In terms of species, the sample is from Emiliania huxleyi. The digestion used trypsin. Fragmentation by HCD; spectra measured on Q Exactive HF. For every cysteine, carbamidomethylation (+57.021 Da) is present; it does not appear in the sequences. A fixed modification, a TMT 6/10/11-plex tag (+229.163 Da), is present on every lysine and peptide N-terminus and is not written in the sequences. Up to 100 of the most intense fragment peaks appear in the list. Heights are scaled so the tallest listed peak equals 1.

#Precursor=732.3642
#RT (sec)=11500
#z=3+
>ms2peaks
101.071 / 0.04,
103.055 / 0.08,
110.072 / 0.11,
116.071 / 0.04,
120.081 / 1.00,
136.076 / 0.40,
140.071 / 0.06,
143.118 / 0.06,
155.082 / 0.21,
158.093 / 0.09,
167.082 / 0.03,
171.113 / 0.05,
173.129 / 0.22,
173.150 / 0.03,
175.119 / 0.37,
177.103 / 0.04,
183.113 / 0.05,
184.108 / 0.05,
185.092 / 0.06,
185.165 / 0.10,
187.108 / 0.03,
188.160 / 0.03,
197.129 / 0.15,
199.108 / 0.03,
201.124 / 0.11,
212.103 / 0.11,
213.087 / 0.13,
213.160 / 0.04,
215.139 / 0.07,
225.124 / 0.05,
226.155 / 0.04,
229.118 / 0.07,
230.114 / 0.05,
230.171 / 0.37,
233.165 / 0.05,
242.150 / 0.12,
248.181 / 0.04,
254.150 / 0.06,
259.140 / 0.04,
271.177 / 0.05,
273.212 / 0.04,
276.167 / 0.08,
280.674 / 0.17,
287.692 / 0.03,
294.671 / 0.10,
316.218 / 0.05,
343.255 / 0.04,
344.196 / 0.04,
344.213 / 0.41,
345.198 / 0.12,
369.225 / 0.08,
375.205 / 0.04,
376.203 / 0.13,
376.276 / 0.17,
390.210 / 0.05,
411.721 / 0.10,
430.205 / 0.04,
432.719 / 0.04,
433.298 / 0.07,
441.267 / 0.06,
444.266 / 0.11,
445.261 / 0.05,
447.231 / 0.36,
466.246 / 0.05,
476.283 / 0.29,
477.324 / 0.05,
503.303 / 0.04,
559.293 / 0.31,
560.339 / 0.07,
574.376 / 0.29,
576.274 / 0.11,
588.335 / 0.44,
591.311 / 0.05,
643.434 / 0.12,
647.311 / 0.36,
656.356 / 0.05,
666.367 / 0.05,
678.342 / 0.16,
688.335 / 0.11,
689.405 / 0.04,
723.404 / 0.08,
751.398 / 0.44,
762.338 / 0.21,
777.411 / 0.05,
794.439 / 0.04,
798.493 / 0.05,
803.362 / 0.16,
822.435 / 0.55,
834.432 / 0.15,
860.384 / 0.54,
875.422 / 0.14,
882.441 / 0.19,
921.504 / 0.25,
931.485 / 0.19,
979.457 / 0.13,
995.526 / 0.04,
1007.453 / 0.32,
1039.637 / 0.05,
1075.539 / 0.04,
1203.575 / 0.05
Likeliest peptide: DVDEDGFITVLDAEGNTR - almost certain
Chemical formula: C90[13C]4H148N23[15N]O36
Precursor mass error: +5.2 ppm
Explained intensity: 38%
Precursor neutral mass: 2194.071 Da
Fragment matches:
175.119 → y1
276.167 → y2
390.210 → y3
447.231 → y4
576.274 → y5
647.311 → y6
762.338 → y7
875.422 → y8
1075.539 → y10
345.198 → b1
444.266 → b2
559.293 → b3
688.335 → b4
803.362 → b5
860.384 → b6
1007.453 → b7
158.093 → y1-NH3
259.140 → y2-NH3
430.205 → y4-NH3
1203.575 → b9-H2O
979.457 → a7
120.081 → F immonium
230.171 → cleaved tag